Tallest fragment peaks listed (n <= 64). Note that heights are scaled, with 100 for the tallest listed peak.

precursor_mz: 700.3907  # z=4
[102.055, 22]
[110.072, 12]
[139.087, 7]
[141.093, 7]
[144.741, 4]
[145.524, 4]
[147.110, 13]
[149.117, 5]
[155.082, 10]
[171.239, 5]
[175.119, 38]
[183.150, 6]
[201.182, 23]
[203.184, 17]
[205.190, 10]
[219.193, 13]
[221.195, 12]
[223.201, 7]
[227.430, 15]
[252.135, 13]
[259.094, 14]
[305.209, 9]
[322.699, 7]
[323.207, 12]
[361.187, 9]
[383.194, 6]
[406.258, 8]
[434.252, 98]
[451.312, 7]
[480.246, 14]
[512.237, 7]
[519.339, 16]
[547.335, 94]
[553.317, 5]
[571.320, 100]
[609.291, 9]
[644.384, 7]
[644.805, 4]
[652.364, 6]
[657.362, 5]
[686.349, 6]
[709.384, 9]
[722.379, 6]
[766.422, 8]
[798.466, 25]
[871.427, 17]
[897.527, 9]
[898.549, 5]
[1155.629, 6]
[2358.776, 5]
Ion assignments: y1+ 175.119; y3+ 361.187; y5+ 571.320; y6+ 686.349; y8+ 871.427; y9++ 652.364; y10++ 709.384; b1+ 434.252; b2+ 547.335; b3+ 644.384; b5+ 798.466; b6+ 897.527; b8+ 1155.629; y5-H2O+ 553.317; a1+ 406.258; a2+ 519.339; internal-PG 155.082; internal-PPG 252.135; internal-EE 259.094; internal-PGVE 383.194; internal-PPGVE 480.246; internal-PGVEE 512.237; internal-PPGVEE 609.291; imm. E 102.055
Plausible peptides:
- [+304.2054]-ELPPGVEELLNK[+304.2054]GQDPLADR 99%
Formula: C109[13C]14H204N32[15N]2O39; Theoretical neutral mass: 2797.5435 Da; Share of listed intensity explained: 71%; Backbone bonds with an ion: 13 of 19; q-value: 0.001

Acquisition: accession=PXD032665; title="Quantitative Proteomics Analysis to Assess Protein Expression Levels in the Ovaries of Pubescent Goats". The sample under study is from Capra hircus. Sample details: strain: Anhui white goat; material: ovary; itraq mix: prepubertal and pubertal ovaries. Digestion enzyme: trypsin. Note that the instrument was Q Exactive HF.